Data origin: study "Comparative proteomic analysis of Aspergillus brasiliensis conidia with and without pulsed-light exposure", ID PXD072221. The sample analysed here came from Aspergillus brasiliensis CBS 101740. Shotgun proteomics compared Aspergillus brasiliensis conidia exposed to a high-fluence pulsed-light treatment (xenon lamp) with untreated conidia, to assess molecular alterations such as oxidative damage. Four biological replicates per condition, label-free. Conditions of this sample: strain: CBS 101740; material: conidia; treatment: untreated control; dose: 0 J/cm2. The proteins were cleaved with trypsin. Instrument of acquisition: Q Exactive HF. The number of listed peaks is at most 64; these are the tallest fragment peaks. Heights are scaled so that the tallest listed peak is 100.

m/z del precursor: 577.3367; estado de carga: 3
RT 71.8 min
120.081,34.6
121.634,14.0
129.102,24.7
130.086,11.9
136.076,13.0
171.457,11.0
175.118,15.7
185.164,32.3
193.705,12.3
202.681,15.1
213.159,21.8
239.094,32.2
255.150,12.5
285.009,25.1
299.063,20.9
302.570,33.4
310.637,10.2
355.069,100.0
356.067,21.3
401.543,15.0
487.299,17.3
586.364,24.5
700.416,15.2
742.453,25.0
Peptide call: LVIVGGGSGTFGVVQAIR [90%]
PTMs: none; Precursor error: -0.2 ppm; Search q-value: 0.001; Protein match: Rieske domain-containing protein (ASPBRDRAFT_200894, A0A1L9U4J5); Location: 133-150; Protein's organism: Aspergillus brasiliensis
Assignments:
mz,ion
120.08,imm. F
175.12,y(1)
185.16,a(2)
213.16,b(2)
487.30,y(4)
586.36,y(5)
742.45,y(7)